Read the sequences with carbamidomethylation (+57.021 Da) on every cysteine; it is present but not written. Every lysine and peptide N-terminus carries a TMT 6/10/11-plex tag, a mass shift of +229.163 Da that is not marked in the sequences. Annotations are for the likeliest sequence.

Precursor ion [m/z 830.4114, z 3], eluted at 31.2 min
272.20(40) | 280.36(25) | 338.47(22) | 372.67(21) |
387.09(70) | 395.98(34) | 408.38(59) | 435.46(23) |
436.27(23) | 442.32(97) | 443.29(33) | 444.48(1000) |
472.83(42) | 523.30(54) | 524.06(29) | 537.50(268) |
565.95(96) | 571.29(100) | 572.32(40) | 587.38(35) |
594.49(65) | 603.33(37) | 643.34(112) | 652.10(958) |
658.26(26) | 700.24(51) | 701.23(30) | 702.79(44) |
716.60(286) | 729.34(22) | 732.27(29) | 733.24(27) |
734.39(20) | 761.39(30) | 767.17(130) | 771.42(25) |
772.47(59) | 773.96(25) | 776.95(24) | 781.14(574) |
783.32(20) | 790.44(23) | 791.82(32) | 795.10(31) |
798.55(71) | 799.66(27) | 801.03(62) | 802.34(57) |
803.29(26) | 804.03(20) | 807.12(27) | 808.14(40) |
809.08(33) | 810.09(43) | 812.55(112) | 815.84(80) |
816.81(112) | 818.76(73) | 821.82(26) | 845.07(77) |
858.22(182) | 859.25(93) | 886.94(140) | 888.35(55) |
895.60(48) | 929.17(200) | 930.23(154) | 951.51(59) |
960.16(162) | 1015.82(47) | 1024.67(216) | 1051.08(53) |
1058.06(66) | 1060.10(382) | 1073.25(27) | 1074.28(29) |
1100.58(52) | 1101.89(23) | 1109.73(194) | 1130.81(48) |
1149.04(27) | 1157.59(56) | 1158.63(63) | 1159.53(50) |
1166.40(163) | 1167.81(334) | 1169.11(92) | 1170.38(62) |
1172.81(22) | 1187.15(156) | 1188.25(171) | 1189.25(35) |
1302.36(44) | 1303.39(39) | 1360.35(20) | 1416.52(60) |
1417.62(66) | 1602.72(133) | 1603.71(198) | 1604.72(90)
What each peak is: y4 at 442.32, y4 iso1 at 443.29, b4++ at 444.48, b6++ at 537.50, b7++ at 565.95, y5 at 571.29, y5 iso1 at 572.32, b1 at 587.38, y12++ or b9++ at 652.10, b2 at 658.26, y6 at 700.24, y6 iso1 at 701.23, b10++ at 716.60, b11++ at 781.14, b12++ at 816.81, y8 at 858.22, y9 at 929.17, b15++ at 960.16, b16++ at 1024.67, b17++ at 1060.10, b18++ at 1109.73, y11 or b8 at 1187.15, y14 at 1416.52, y14 iso1 at 1417.62, y16 at 1602.72
Best candidate: KANDGEGGDEEAGTEEAVPR, probability 0.99
Modifications: only the fixed ones
Mass error: +1.6 ppm
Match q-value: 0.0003
Protein match: Cdc42 effector protein 4 (CDC42EP4, Q9H3Q1)
Location: 146-165
Organism: Homo sapiens
Precursor neutral mass: 2488.212 Da

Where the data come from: Organism: Homo sapiens. Conditions of this sample: run type: fraction series; material: hiPSC-derived pancreatic endocrine cells and adult pancreatic islets (mixed in TMT pool); extract: basic pH reversed-phase peptide fraction. The peptides come from proteins digested with trypsin. MS2 spectra: CID, acquired on Orbitrap Fusion. Low-resolution MS/MS; allow 0.5 m/z on fragment masses.